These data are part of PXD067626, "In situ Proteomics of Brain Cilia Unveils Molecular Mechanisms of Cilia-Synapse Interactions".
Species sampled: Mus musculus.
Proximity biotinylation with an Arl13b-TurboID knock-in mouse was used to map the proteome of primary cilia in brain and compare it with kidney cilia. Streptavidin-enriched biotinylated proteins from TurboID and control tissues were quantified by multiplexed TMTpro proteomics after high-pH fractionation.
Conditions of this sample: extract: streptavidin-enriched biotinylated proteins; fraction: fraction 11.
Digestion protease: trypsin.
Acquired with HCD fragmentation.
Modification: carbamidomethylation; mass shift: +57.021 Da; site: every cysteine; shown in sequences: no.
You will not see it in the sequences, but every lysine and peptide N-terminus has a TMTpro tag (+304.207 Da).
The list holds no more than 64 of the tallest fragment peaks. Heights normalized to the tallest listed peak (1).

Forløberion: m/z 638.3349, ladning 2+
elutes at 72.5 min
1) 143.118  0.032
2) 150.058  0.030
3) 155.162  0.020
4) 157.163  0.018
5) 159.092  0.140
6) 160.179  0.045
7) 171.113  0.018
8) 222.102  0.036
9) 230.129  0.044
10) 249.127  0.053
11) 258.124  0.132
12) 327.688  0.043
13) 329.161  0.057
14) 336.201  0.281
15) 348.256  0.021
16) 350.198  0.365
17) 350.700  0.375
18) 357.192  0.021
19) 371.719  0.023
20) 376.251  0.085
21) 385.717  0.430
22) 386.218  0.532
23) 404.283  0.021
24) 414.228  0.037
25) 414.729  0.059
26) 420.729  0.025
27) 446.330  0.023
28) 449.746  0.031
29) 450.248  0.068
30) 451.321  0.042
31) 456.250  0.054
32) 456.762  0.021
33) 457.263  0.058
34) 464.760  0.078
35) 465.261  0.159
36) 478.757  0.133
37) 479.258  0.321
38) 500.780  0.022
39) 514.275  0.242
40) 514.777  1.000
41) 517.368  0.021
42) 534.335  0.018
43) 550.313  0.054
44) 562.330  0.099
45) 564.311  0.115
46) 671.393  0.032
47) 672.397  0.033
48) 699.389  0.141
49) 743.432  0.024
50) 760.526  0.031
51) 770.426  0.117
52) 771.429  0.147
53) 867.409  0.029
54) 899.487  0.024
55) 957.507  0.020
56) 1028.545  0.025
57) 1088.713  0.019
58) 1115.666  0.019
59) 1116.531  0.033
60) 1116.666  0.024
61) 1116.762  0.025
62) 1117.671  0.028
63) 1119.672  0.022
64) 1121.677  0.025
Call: AWHAWAVM
Confidence: 99%
Also possible: n/a
Calculated mass: 1274.6555 Da; Precursor mass error: -0.2 ppm; Explained intensity: 26%; Bond coverage: 7 of 7; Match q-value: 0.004; Neutral mass: 1274.655 Da; Residues whose order the peaks leave open: none
Peak labels:
385.72 → b4^2+
514.28 → b6^2+
699.39 → b3
159.09 → W immonium
478.76 → b5^2+
770.43 → b4
562.33 → b2
376.25 → b1
329.16 → AWA internal
249.13 → y2
671.39 → a3
150.06 → y1
357.19 → WAV internal
348.26 → a1
534.34 → a2